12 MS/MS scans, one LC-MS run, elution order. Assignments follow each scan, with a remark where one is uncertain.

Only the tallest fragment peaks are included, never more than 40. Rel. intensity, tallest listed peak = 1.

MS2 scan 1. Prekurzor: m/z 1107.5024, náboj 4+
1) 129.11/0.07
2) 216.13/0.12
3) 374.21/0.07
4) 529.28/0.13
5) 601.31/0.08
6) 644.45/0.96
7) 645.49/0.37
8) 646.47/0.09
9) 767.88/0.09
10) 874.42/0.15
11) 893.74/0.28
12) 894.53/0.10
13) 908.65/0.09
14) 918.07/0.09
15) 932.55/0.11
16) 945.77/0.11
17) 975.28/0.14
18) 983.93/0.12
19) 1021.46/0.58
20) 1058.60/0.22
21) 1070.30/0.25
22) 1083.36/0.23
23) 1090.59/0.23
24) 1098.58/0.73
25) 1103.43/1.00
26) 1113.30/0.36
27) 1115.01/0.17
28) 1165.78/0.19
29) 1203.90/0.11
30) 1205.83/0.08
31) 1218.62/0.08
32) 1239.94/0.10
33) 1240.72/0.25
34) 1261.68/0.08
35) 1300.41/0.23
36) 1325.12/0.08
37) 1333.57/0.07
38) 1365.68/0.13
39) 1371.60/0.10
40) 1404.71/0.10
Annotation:
* 529.28 = y5
* 644.45 = y6 +D
* 932.55 = y9 +NSS
* 1090.59 = y11 +SA
* 1218.62 = y12 +Q
* 1365.68 = y13 +F
* 1083.36 = y20^2
* 1239.94 = y23^2 +PES
* 1371.60 = y37^3
* 1404.71 = y38^3 +V
* 216.13 = b2 +SQ
* 874.42 = b8
* 1325.12 = b23^2
* 945.77 = b25^3 +GQ
* 1021.46 = b27^3 +NL
* 1070.30 = b28^3 +F
* 1113.30 = b29^3 +Q
* 1165.78 = b31^3 +SA
* 1203.90 = b32^3 +N
* 1261.68 = b34^3 +SS
* 1333.57 = b36^3 +DT
* 129.11 = y1-18
* 645.49 = y6 isotope
Interpretation: SQVEDAEDREDTVSEEKPESHNHGQNLFQSANSSDTPALK via the M+1 peak
Posterior probability: 0.15
Competing matches: SQVEDAEDR[Deamidated]EDTVSEEKPESHNHGQNLFQSANSSDTPALK (confidence 0.10); SQVEDAEDREDTVSEEKPESHNHGQ[Deamidated]NLFQSANSSDTPALK (confidence 0.05); SQVEDAEDREDTVSEEKPESHNHGQN[Deamidated]LFQSANSSDTPALK (confidence 0.05)

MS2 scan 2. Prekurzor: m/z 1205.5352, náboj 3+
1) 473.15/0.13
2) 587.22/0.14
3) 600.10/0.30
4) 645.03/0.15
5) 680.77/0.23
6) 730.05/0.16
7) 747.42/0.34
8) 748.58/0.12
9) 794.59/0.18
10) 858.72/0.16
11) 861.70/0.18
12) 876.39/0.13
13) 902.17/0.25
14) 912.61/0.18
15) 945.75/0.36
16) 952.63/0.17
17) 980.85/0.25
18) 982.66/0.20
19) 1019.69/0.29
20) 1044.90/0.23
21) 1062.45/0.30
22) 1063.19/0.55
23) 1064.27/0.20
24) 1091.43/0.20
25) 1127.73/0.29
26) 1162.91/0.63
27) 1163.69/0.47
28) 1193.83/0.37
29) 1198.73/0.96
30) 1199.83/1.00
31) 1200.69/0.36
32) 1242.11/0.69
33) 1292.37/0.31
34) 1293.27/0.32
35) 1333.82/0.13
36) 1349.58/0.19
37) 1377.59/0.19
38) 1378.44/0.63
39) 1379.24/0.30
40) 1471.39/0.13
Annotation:
* 747.42 = y7
* 876.39 = y8 +Q[Deamidated]
* 1019.69 = y18^2
* 1063.19 = y19^2 +S
* 1127.73 = y20^2 +E
* 1162.91 = y21^2 +A
* 1198.73 = y22^2 +A
* 1292.37 = y24^2 +TS
* 1349.58 = y25^2 +N
* 1378.44 = y26^2 +G
* 1471.39 = y28^2 +GE
* 473.15 = b5
* 587.22 = b6 +N
* 1199.83 = parent-18^3
* 748.58 = y7 isotope
Interpretation: AADSQNSGEGNTSAAESSFSQEVAREQQ[Deamidated]PTSASER
Posterior probability: 0.75
Competing matches: AADSQNSGEGNTSAAESSFSQEVAREQ[Deamidated]QPTSASER (confidence 0.10); AADSQNSGEGNTSAAESSFSQ[Deamidated]EVAREQQPTSASER (confidence 0.05)
These differ only in where the modification sits.

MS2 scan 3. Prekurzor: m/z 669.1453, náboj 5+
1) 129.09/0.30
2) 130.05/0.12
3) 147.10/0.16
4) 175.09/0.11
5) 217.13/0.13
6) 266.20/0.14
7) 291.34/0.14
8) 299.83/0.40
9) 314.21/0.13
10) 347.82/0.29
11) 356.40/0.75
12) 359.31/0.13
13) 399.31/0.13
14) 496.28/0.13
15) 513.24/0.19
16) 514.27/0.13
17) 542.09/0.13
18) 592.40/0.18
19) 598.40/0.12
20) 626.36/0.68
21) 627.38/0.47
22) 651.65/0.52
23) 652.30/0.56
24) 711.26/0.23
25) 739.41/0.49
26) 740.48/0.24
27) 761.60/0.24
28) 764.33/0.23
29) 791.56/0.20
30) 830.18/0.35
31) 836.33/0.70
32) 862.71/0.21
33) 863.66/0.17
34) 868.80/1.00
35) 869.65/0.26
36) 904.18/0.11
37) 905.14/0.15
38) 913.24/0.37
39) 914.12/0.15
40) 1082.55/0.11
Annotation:
* 147.10 = y1 +K
* 359.31 = y6^2
* 1082.55 = y9 +PTS[Phospho]
* 592.40 = y10^2 +T
* 913.24 = y16^2
* 651.65 = y17^3 +K
* 764.33 = y20^3 +TVH
* 868.80 = y23^3 +PSE
* 399.31 = b3 +FNH
* 513.24 = b4 +N
* 626.36 = b5 +L
* 739.41 = b6 +L
* 129.09 = y1-18
* 904.18 = y16-18^2
* 496.28 = b4-17
* 836.33 = y22^3 or b7
* 740.48 = b6 isotope
Interpretation: FNHNLLPSETVHKPELSSKTPTS[Phospho]PKTLMK
Posterior probability: 0.65
Competing matches: FNHNLLPSETVHKPELSSKT[Phospho]PTSPKTLMK (confidence 0.05); FNHNLLPSETVHKPELSSKTPT[Phospho]SPKTLMK (confidence 0.05); FNHNLLPSETVHKPELSSKTPTSPKT[Phospho]LMK (confidence 0.05)
These differ only in where the modification sits.

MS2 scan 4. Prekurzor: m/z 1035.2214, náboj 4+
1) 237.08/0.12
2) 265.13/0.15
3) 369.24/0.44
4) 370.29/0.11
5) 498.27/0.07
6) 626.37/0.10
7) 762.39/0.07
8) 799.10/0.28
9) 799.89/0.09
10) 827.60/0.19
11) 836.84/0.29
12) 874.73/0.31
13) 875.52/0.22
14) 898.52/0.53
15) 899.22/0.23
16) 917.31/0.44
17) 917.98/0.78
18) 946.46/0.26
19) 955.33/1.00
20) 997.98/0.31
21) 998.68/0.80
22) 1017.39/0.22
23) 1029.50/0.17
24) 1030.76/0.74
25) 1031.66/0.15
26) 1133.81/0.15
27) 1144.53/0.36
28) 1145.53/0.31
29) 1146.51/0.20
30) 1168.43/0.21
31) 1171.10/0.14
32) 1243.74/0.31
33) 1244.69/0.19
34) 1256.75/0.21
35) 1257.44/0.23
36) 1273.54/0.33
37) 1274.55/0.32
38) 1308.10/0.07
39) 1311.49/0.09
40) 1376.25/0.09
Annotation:
* 369.24 = y3 +PPR
* 498.27 = y4 +E
* 626.37 = y5 +Q
* 1243.74 = y23^2
* 1308.10 = y24^2 +E
* 265.13 = b2 +TY
* 762.39 = b13^2
* 799.10 = b20^3
* 836.84 = b21^3 +L
* 1311.49 = b22^2 +N
* 874.73 = b22^3
* 898.52 = b23^3 +A
* 1017.39 = b27^3
* 237.08 = a2
* 955.33 = b25^3 or b16^2
* 1133.81 = b19^2 or b31^3
* 1257.44 = b34^3 or y12-18
* 1030.76 = parent-18^4
* 370.29 = y3 isotope
Interpretation: TYLQ[Deamidated]QHEETPASHEKEGYHQLNAGIEGCCSGIQEPPR
Posterior probability: 0.25
Competing matches: TYLQQ[Deamidated]HEETPASHEKEGYHQLNAGIEGCCSGIQEPPR (confidence 0.25); TYLQQHEETPASHEKEGYHQLN[Deamidated]AGIEGCCSGIQEPPR (confidence 0.15); TYLQQHEETPASHEKEGYHQ[Deamidated]LNAGIEGCCSGIQEPPR (confidence 0.10)
These differ only in where the modification sits.

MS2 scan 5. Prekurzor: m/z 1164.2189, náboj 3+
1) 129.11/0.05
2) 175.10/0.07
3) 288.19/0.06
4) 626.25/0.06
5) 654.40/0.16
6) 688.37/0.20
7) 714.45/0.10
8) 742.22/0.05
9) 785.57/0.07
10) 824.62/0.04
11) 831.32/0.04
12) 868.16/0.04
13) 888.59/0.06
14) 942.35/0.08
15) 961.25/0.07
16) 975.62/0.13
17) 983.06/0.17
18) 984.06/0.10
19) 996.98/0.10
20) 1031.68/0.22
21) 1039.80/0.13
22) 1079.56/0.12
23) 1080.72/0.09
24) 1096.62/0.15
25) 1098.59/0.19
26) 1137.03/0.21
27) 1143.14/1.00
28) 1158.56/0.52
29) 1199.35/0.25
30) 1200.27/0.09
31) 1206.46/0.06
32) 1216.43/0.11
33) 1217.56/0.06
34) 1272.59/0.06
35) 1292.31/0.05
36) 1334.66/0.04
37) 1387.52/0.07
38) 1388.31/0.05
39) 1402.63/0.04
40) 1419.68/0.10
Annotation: none
Interpretation: no peptide assigned

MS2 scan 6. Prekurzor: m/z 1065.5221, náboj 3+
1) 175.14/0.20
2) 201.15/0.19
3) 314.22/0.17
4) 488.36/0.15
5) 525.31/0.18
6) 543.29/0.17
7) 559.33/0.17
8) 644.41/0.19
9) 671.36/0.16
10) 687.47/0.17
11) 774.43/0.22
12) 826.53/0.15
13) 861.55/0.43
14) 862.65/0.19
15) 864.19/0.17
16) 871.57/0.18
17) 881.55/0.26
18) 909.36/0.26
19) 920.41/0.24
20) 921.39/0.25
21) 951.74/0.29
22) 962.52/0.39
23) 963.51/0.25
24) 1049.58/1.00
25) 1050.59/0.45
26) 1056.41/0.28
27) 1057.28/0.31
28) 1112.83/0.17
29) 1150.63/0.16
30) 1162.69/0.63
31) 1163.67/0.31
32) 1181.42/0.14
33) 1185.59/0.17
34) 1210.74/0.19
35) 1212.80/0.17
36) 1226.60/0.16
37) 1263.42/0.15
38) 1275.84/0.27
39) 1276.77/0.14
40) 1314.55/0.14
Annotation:
* 175.14 = y1 +R
* 488.36 = y4 +SLL
* 559.33 = y5 +A
* 687.47 = y6 +Q
* 774.43 = y7 +S
* 861.55 = y8 +S
* 962.52 = y9 +T
* 1049.58 = y10 +S
* 1162.69 = y11 +L
* 1275.84 = y12 +L
* 201.15 = b2 +SL
* 314.22 = b3 +L
* 543.29 = b5 +TQ
* 671.36 = b6 +K
* 1056.41 = b9 +PHC[Trioxidation]
* 1185.59 = b10 +E
* 1314.55 = b11 +E
* 525.31 = b5-18 or y10^2
* 881.55 = b16^2 or y18-18^2
* 862.65 = y8 isotope
* 963.51 = y9 isotope
* 1050.59 = y10 isotope
* 1163.67 = y11 isotope
* 1276.77 = y12 isotope
Interpretation: SLLTQKPHC[Trioxidation]EETGSDSGTLLSTSSQASLLR
Posterior probability: 0.75
Competing matches: none found

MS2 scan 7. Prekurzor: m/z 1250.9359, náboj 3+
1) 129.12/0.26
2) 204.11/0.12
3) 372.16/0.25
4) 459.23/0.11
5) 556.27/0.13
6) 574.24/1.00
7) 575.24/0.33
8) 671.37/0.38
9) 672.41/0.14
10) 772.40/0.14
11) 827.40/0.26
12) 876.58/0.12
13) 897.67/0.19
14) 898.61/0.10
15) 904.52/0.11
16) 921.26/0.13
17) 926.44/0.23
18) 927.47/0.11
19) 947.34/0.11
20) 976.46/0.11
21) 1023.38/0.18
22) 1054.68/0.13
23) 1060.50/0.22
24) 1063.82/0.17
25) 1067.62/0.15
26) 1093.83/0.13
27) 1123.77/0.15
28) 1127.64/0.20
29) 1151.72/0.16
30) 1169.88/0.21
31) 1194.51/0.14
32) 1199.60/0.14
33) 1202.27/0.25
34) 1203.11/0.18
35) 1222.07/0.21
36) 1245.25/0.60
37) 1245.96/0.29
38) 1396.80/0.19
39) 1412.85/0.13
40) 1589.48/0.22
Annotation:
* 204.11 = y2 +GK
* 672.41 = y6
* 904.52 = y8 +MT
* 1067.62 = y9 +Y
* 1589.48 = y29^2
* 372.16 = b4
* 459.23 = b5 +S
* 574.24 = b6 +D
* 671.37 = b7 +P
* 827.40 = b9 +GV
* 926.44 = b10 +V
* 1202.27 = b34^3
* 129.12 = y1-18
* 556.27 = b6-18
* 1127.64 = a12 or y31^3
* 1245.25 = parent-18^3
* 927.47 = b10 isotope
Interpretation: GGKESDPGVVTQDVNTTTAVLQNENEYMTPVR[Deamidated]DGK
Posterior probability: 0.55
Competing matches: GGKESDPGVVTQDVNTTTAVLQNENEYMTPVRDGK via the M+1 peak (confidence 0.10)

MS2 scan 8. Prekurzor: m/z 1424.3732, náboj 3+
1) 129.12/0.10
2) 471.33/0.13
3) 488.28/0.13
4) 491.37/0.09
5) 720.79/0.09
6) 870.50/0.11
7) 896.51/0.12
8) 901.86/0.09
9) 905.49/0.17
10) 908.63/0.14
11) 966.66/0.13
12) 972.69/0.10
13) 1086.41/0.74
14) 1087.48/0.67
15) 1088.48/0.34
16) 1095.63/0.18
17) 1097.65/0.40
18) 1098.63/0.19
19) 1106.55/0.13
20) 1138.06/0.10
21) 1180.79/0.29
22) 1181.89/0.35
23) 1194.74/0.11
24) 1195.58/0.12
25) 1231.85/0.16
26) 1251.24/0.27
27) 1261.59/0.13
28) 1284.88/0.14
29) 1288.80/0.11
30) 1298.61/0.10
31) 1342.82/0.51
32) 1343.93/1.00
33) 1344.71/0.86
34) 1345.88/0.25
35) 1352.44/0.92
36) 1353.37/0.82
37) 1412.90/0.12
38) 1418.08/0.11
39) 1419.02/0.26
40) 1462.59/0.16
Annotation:
* 488.28 = y4
* 870.50 = y8
* 1095.63 = y10 +PK
* 1284.88 = y23^2
* 471.33 = b4
* 1181.89 = b11
* 966.66 = b17^2
* 1138.06 = b20^2 +EDV
* 1194.74 = b21^2 +I
* 1251.24 = b22^2 +I
* 1298.61 = b23-18^2
* 129.12 = a1 or y1-18
* 1418.08 = parent-18^3
Interpretation: RLSNPPVENSSYKNDDDEDVIILEENSTPKPAVDLEVK via the M+2 peak
Posterior probability: 0.75
Competing matches: RLSNPPVENSSYKNDDDEDVIILEEN[Deamidated]STPKPAVDLEVK via the M+1 peak (confidence 0.15)
A deamidated peptide is hard to tell from a heavier isotope of the unmodified one.

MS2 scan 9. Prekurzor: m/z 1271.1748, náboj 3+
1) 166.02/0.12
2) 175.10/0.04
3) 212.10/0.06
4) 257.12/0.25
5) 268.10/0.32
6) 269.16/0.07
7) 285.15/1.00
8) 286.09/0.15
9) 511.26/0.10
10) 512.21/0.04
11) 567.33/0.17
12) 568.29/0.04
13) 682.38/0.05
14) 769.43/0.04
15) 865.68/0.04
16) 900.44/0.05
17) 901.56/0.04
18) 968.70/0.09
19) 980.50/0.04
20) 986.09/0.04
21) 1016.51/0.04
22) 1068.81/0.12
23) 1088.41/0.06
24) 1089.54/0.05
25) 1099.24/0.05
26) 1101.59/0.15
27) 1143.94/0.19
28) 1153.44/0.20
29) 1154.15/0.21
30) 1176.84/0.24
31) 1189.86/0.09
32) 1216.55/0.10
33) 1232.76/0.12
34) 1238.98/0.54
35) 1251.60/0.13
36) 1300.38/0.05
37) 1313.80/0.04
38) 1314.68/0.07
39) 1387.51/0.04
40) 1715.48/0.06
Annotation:
* 175.10 = y1 +R
* 567.33 = y5
* 682.38 = y6 +D
* 769.43 = y7 +S
* 900.44 = y8 +M
* 1088.41 = y10 +GM
* 1251.60 = y11 +Y
* 1176.84 = y30^3
* 285.15 = b2 +FH
* 511.26 = b4 +PE
* 1387.51 = y24-98^2
* 1715.48 = y30-98^2
* 268.10 = b2-17
* 1313.80 = b22-98^2
* 257.12 = a2
* 1068.81 = y27^3 or y28-98^3
* 1189.86 = b30^3 or y31-98^3
* 1216.55 = y31-18^3 or y31-17^3
* 1238.98 = parent-98^3
* 512.21 = b4 isotope
* 568.29 = y5 isotope
* 1089.54 = y10 isotope
Interpretation: FHPEPYGLEDDQRS[Phospho]MGYDDLDYGMMSDYGTAR
Posterior probability: 0.45
Competing matches: FHPEPYGLEDDQRSMGY[Phospho]DDLDYGMMSDYGTAR (confidence 0.20); FHPEPY[Phospho]GLEDDQRSMGYDDLDYGMMSDYGTAR (confidence 0.05)
These differ only in where the modification sits.

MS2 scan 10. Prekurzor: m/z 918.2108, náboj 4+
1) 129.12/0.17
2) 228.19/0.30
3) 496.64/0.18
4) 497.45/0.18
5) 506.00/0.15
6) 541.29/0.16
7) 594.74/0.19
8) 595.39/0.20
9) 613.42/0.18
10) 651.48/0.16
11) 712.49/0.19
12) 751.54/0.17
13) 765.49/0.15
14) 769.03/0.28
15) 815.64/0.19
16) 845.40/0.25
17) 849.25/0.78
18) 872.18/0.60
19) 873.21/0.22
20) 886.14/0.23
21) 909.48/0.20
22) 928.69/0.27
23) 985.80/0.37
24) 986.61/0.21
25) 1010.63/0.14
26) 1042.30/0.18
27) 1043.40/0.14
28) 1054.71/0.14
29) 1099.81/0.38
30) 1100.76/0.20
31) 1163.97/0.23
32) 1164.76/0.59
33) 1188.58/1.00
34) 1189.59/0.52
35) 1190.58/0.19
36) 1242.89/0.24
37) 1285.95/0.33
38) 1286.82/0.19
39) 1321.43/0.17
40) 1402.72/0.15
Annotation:
* 1188.58 = y10
* 651.48 = y11^2 +I
* 1402.72 = y12 +T
* 751.54 = y13^2 +V
* 815.64 = y14^2 +Q
* 872.18 = y15^2 +I
* 928.69 = y16^2 +I
* 985.80 = y17^2 +N[Deamidated]
* 1164.76 = y20^2 +EDL
* 1242.89 = y22^2 +GV
* 1285.95 = y23^2 +S
* 228.19 = b2 +IN
* 613.42 = b6
* 712.49 = b7 +V
* 129.12 = y1-18
* 1010.63 = b10-18
* 909.48 = b9-18 or y25-18^3
* 1099.81 = b11 or y19^2
* 1189.59 = y10 isotope
Interpretation: INSSPNVNTTASGVEDLN[Deamidated]IIQVTIPDDDNERLSK
Posterior probability: 0.35
Competing matches: INSSPNVNTTASGVEDLNIIQVTIPDDDNERLSK via the M+1 peak (confidence 0.30); INSSPNVNTTASGVEDLNIIQ[Deamidated]VTIPDDDNERLSK (confidence 0.15)

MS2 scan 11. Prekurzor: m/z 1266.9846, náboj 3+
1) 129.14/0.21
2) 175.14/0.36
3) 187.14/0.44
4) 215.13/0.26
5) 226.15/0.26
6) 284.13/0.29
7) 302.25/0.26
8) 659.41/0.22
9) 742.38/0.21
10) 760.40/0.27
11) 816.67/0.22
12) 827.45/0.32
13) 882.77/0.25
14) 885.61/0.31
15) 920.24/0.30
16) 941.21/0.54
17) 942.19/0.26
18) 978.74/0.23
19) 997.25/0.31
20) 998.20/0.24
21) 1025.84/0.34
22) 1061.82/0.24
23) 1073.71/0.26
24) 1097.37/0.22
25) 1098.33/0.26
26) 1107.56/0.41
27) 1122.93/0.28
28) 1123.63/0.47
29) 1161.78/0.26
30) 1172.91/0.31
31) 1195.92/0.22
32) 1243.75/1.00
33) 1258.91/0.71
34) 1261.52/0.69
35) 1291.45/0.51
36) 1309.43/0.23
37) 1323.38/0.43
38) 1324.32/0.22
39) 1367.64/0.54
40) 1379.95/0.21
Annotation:
* 175.14 = y1 +R
* 827.45 = b7
* 941.21 = b16^2
* 997.25 = b17^2 +I
* 1061.82 = b18^2 +Q
* 1097.37 = b19^2 +A
* 1161.78 = b20^2 +E
* 1291.45 = b23^2 +GSD
Interpretation: NLQRAEDELLDLQDKVIQAEGSDSSTLAEIEVLR via the M+1 peak
Posterior probability: 0.35
Competing matches: none found

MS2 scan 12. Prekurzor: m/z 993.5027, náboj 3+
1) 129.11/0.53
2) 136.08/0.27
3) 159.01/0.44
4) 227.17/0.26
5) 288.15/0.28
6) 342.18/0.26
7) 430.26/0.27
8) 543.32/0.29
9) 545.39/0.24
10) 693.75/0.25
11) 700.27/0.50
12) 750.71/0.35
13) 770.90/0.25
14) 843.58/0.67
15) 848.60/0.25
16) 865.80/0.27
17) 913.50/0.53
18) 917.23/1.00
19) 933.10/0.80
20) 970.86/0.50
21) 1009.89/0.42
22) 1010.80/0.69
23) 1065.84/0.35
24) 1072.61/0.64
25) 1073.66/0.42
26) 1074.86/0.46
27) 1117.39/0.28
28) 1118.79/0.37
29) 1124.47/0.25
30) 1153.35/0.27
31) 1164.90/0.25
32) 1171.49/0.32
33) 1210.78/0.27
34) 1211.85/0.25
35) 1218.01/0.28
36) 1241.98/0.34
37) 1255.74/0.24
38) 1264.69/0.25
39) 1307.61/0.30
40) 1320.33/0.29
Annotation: none
Interpretation: unidentified

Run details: Organism of origin: Mus musculus. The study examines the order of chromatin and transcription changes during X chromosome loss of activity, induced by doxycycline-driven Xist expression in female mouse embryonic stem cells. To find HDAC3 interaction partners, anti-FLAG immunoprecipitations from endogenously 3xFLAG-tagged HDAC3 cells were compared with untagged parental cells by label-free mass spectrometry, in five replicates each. Conditions of this sample: strain: TX1072 female embryonic stem cell line or derived clone; material: embryonic stem cell nuclear extract; extract: anti-FLAG immunoprecipitation, on-bead digest. The enzyme used for digestion was trypsin. Acquired on Orbitrap Fusion with HCD. Fragment masses are of low resolution, good to about 0.5 m/z.